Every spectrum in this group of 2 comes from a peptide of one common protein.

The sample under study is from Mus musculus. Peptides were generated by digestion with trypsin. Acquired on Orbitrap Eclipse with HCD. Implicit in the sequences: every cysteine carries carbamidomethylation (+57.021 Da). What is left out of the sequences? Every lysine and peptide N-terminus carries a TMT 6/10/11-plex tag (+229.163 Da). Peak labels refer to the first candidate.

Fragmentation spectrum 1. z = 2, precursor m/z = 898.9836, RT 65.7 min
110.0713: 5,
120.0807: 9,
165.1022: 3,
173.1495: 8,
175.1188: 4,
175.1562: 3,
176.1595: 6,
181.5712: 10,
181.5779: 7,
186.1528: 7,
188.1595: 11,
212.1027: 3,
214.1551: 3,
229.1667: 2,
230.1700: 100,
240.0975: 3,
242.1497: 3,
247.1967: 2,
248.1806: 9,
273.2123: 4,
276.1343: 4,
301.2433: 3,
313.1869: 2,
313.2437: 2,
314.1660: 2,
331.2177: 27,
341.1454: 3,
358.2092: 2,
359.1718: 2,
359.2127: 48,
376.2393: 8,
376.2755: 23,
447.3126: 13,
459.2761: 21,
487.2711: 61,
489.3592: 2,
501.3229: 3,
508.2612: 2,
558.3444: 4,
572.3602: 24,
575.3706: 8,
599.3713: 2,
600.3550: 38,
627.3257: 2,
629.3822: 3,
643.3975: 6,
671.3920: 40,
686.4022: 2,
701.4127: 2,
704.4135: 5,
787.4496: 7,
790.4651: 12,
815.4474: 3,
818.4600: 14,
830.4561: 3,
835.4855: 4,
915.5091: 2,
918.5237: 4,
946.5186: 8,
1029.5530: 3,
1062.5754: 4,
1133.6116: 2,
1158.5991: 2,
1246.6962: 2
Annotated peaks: y1 at 376.2755 | y2 at 447.3126 | y3 at 575.3706 | y4 at 704.4135 | b1 at 359.2127 | b2 at 487.2711 | b3 at 600.3550 | b4 at 671.3920 | b5 at 818.4600 | b6 at 946.5186 | y3-NH3 at 558.3444 | y4-H2O at 686.4022 | y5-CH4SO at 787.4496 | y6-CH4SO at 915.5091 | y7-CH4SO at 1062.5754 | y8-CH4SO at 1133.6116 | y9-CH4SO at 1246.6962 | b7-CH4SO at 1029.5530 | b8-CH4SO at 1158.5991 | a1 at 331.2177 | a2 at 459.2761 | a3 at 572.3602 | a4 at 643.3975 | a5 at 790.4651 | a6 at 918.5237 | QL-CO internal at 214.1551 | QL internal at 242.1497 | FQ internal at 276.1343 | QLA internal at 313.1869 | imm. F at 120.0807 | intact tag at 230.1700
Shortlist:
#1 EQLAFQM[+15.9949]EQAK, 0.99

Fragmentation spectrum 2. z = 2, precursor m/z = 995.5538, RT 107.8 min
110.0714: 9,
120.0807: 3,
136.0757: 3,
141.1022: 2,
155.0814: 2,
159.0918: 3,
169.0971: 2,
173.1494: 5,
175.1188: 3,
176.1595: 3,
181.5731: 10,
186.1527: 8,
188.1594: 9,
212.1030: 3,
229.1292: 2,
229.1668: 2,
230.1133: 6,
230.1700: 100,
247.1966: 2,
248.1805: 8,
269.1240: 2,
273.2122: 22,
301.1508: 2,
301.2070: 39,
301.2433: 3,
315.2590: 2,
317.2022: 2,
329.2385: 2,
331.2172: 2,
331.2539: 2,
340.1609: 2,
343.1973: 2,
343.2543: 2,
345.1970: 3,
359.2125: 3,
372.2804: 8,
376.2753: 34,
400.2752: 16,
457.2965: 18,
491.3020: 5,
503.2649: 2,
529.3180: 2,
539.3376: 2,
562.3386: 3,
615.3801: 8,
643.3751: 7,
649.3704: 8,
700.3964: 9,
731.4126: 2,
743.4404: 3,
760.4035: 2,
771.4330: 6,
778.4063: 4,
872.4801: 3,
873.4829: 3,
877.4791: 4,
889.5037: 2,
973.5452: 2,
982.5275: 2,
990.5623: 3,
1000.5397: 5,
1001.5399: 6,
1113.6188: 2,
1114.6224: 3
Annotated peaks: y1 at 376.2753 | y2 at 491.3020 | y3 at 562.3386 | y4 at 649.3704 | y5 at 778.4063 | y6 at 877.4791 | y7 at 990.5623 | b1 at 301.2070 | b2 at 400.2752 | b3 at 457.2965 | b4 at 643.3751 | b5 at 700.3964 | b6 at 771.4330 | b7 at 872.4801 | b8 at 1000.5397 | b9 at 1113.6188 | y5-H2O at 760.4035 | y7-NH3 at 973.5452 | b8-H2O at 982.5275 | a1 at 273.2122 | a2 at 372.2804 | a4 at 615.3801 | a6 at 743.4404 | TQ-H2O internal at 212.1030 | TQ internal at 230.1133 | ATQ internal at 301.1508 | TQL internal at 343.1973 | imm. W at 159.0918 | intact tag at 230.1700 | b7 iso1 at 873.4829 | b8 iso1 at 1001.5399 | b9 iso1 at 1114.6224
Shortlist:
#1 AVGWGATQLVESADK, 0.99

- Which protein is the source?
  Huntingtin-interacting protein 1-related protein (Hip1r, Q9JKY5).

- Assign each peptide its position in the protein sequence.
  EQLAFQMEQAK (490-500), AVGWGATQLVESADK (878-892).

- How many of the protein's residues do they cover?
  The peptides cover 26 of the 1068 residues, i.e. 2%.